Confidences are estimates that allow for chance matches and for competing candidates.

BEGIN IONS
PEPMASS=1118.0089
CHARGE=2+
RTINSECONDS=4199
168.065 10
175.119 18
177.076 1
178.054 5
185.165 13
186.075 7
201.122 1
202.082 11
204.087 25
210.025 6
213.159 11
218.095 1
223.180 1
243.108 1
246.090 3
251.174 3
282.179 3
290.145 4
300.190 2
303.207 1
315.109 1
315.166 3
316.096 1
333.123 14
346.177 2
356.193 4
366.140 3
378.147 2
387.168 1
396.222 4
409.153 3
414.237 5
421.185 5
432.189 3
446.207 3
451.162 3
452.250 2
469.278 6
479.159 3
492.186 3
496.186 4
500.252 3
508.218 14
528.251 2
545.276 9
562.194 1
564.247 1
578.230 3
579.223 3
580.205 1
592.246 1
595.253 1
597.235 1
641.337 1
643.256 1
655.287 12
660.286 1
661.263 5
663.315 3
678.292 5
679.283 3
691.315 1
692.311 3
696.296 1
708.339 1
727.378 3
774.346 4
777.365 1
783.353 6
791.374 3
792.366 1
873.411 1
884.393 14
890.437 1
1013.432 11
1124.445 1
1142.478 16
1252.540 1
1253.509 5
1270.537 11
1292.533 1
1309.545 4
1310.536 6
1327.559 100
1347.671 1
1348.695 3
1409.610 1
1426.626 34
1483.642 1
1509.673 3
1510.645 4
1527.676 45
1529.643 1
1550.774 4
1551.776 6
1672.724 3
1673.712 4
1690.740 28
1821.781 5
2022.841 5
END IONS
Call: VISNMYTVGQEETQFSMDR (confident, 99%)
Monoisotopic mass: 2233.9984 Da | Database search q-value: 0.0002 | Protein match: Uncharacterized protein (DPMN_001002, A0A9D4MJ36) | Position in protein: 166-184 | Species: Dreissena polymorpha | Neutral mass: 2234.003 Da | Residues the ladder does not order: V1-I2
Fragment matches:
ion	m/z
y1	175.12
a2	185.17
internal IS	201.12
internal SN	202.08
b2	213.16
internal NM-CO	218.10
internal NM	246.09
b3-H2O	282.18
y2	290.15
b3	300.19
internal ISN	315.17
internal SNM	333.12
b4-H2O	396.22
internal NMY	409.15
b4	414.24
y3	421.19
internal ISNM	446.21
internal SNMY	496.19
y4	508.22
b5-NH3	528.25
b5	545.28
y5	655.29
b6-NH3	691.32
b6	708.34
y6	783.35
b7-H2O	791.37
b7-NH3	792.37
y7	884.39
b8-H2O	890.44
y8	1013.43
y9	1142.48
y10-NH3	1253.51
y10	1270.54
y11-H2O	1309.55
y11-NH3	1310.54
y11	1327.56
y12-NH3	1409.61
y12	1426.63
y13-H2O	1509.67
y13-NH3	1510.65
y13	1527.68
y14-H2O	1672.72
y14-NH3	1673.71
y14	1690.74
y15	1821.78
y17	2022.84

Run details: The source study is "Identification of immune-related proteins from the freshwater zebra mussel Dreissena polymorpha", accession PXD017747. Taxonomy: Dreissena polymorpha. Protease: trypsin. Acquisition instrument: Q Exactive HF.